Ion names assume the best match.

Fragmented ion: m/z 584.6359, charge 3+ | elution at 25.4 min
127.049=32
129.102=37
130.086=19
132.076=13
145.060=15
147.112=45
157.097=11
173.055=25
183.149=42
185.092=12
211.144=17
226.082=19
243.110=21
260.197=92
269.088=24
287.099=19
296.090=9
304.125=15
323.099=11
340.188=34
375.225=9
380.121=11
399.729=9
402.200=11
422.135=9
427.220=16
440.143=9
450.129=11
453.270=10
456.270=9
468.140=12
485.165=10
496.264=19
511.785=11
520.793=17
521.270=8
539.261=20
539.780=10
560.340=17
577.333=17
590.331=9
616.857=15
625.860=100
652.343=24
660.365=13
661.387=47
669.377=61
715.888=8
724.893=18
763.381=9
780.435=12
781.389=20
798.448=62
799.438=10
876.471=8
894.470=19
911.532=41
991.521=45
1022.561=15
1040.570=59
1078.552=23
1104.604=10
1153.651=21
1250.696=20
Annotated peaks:
129.102 y1-H2O
130.086 y1-NH3
145.060 a2
147.112 y1
157.097 SP-CO internal
173.055 b2
183.149 PI-CO internal
185.092 SP internal
211.144 PI internal
243.110 NQ internal
260.197 y2
269.088 b3-H2O
287.099 b3
340.188 PIE internal
375.225 y3
399.729 y6^2
402.200 TK[Carbamidomethyl]D internal
427.220 SPIE internal
453.270 PIEL internal
456.270 y7^2
485.165 b5-NH3
511.785 y8-H2O^2
520.793 y8^2
539.261 HTK[Carbamidomethyl]D internal
560.340 y4
577.333 y9^2
590.331 PIELH internal
616.857 y10-H2O^2
625.860 y10^2
660.365 y11-H2O^2
661.387 y5
669.377 y11^2
724.893 y12-NH3^2
780.435 y6-H2O
798.448 y6
911.532 y7
1022.561 y8-H2O
1040.570 y8
1153.651 y9
1250.696 y10
Possible sequences: {"GDNQSPIELHTK[Carbamidomethyl]DIK": "good, 90%"}
Modified residues: carbamidomethylation on K12
Calculated mass: 1750.8850 Da
Mass error: +0.5 ppm
Explained intensity: 74%
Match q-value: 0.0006
Protein's organism: Mus musculus

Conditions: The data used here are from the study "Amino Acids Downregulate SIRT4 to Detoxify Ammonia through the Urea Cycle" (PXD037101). The sample comes from Mus musculus. Sample details: material: liver; extract: carbamyl-lysine peptide immunoenrichment. Digestion of the proteins employed trypsin. Setup: Orbitrap Fusion Lumos, HCD.